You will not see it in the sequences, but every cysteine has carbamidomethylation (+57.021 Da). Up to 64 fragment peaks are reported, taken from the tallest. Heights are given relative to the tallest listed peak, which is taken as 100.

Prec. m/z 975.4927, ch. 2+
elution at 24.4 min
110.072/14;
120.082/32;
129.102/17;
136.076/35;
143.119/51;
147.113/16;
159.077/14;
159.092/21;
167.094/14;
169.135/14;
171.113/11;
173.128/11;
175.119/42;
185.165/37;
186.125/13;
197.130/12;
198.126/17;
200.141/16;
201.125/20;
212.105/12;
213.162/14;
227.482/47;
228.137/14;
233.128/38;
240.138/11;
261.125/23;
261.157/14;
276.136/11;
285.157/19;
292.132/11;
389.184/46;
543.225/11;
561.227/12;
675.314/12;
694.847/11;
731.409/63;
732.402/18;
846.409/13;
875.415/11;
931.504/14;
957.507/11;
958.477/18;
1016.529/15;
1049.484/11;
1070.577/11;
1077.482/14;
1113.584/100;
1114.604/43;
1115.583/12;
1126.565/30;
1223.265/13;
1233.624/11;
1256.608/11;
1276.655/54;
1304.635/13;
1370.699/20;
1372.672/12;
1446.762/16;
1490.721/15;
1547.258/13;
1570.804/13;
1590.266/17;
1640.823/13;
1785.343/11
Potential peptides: no peptide assigned

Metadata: Enzymatic digestion was performed using trypsin. The measurements used Q Exactive HF as the mass spectrometer and HCD for fragmentation.